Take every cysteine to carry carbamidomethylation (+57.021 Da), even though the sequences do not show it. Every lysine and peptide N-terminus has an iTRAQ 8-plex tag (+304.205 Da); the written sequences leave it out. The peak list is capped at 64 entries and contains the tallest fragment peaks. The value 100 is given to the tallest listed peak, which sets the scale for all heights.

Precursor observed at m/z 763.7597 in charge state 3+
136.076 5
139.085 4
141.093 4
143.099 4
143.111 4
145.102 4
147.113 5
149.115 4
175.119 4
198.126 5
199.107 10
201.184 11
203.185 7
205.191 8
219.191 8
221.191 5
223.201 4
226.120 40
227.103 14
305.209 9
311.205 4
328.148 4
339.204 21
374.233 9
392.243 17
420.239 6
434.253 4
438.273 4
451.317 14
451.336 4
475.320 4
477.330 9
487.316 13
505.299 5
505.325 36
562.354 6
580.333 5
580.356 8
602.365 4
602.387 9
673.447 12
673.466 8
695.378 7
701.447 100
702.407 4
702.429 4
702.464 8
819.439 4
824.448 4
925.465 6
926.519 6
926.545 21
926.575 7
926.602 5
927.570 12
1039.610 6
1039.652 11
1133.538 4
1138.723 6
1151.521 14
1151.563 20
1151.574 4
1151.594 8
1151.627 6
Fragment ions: 451.317 = y1+; 580.356 = y2+; 695.378 = y3+; 925.465 = y5+; 1151.574 = y7+; 392.243 = b1+; 505.325 = b2+; 602.387 = b3+; 701.447 = b4+; 926.575 = b6+; 1039.652 = b7+; 1138.723 = b8+; 562.354 = y2-H2O+; 487.316 = b2-H2O+; 477.330 = a2+; 199.107 = int. PE-CO; 227.103 = int. PE; 328.148 = int. PET; 339.204 = int. PQL; 438.273 = int. VPQL; 305.209 = tag ion
Rank 1: SLPVPQLVPETEDEK
Assignment confidence: confident
Modified residues: only the fixed ones | Monoisotopic mass: 2288.2725 Da | Error: -6.6 ppm | Explained intensity: 50% | Bonds covered: 11 of 14 | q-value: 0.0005 | Protein: HotDog ACOT-type domain-containing protein (ACOT7, A0ABI8AFG7) | Species: Felis catus | Stretches of unproven order: P5-Q6, P9-E10, T11-E12

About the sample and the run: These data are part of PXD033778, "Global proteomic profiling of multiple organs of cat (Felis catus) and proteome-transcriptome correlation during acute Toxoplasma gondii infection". Biological source: Felis catus. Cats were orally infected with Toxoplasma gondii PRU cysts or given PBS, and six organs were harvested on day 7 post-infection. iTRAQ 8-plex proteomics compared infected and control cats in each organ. Recorded for this sample: time: 7 days post-infection. Protease: trypsin. Which instrument? TripleTOF 5600.